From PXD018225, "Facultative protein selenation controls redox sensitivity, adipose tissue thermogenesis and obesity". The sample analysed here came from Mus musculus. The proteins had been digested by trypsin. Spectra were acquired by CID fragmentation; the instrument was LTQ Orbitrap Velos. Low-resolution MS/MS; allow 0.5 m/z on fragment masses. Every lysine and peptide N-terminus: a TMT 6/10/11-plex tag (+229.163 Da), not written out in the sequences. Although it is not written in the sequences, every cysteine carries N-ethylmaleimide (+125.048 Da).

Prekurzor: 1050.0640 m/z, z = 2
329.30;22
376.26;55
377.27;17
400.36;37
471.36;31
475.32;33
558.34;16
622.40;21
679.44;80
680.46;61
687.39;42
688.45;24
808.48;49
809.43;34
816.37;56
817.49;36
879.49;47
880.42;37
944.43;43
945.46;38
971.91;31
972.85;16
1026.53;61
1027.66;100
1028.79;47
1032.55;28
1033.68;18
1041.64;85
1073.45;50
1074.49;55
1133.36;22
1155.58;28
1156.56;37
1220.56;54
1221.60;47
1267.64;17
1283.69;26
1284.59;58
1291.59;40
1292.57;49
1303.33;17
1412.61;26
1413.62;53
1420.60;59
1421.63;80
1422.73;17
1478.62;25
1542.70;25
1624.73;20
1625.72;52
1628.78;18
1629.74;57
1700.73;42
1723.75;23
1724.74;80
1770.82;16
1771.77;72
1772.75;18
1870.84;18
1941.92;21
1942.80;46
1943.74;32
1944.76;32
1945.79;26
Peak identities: y_1 +K at 376.26, y_2 +V at 475.32, y_3 +F at 622.40, y_4 +G at 679.44, y_5 +E at 808.48, y_6 +A at 879.49, y_7 +F at 1026.53, y_8 +E at 1155.58, y_9 +Q at 1283.69, y_10 +E at 1412.61, y_12 +SE at 1628.78, y_14 +AA at 1770.82, b_1 +V at 329.30, b_2 +A at 400.36, b_3 +A at 471.36, b_4 +S at 558.34, b_5 +E at 687.39, b_6 +E at 816.37, b_7 +Q at 944.43, b_8 +E at 1073.45, b_9 +F at 1220.56, b_10 +A at 1291.59, b_11 +E at 1420.60, b_13 +GF at 1624.73, b_14 +V at 1723.75, y_1+i at 377.27, b_5+i at 688.45, b_6+i at 817.49, b_9+i at 1221.60
Proposed sequence: VAASEEQEFAEGFVK
Estimated probability: 0.99
Calculated monoisotopic mass: 2098.0988 Da | Intensity explained: 43% | Backbone bonds with an ion: 14 of 14 | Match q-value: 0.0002 | Neutral mass: 2098.113 Da